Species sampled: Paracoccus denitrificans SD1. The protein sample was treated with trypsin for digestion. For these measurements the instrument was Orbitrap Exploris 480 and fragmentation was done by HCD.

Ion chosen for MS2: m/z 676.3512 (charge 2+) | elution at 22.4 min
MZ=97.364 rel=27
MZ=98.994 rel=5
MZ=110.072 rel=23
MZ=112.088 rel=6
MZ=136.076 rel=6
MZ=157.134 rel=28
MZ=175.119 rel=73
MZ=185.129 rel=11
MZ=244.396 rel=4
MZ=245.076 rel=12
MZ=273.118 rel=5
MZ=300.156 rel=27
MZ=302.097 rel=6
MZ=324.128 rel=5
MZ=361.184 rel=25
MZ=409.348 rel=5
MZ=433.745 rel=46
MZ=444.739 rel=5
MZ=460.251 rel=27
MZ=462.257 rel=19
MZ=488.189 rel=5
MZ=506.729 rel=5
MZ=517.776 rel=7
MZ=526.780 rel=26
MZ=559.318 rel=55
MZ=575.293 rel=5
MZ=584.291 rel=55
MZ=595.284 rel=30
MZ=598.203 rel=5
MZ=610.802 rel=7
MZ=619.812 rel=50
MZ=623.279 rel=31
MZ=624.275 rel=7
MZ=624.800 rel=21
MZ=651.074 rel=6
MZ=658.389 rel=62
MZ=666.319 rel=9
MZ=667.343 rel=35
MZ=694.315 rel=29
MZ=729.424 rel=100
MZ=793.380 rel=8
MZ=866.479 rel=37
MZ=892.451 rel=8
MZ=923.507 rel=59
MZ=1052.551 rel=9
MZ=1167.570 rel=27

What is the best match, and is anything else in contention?
1. LADEGHAVVVADR | 0.99

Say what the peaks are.
y1 at 175.12, y3 at 361.18, y4 at 460.25, y5 at 559.32, y6 at 658.39, y7 at 729.42, y8 at 866.48, y8++ at 433.75, y9 at 923.51, y9++ at 462.26, y10 at 1052.55, y10++ at 526.78, y11 at 1167.57, y11++ at 584.29, y12++ at 619.81, b2 at 185.13, b3 at 300.16, b6 at 623.28, b7 at 694.32, b8 at 793.38, b9 at 892.45, y2-NH3 at 273.12, y10-H2O++ at 517.78, y11-H2O++ at 575.29, y12-H2O++ at 610.80, a2 at 157.13, a6 at 595.28, a7 at 666.32, parent-H2O++ at 667.34, int. DE at 245.08, int. DEG at 302.10, int. EGH at 324.13, Imm-H at 110.07, Imm-R-NH3 at 112.09

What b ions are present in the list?
b2, b3, b6, b7, b8 and b9.

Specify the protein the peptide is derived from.
Short-chain dehydrogenase/reductase SDR (Pden_3541, A1B7W7), residues 26 to 38.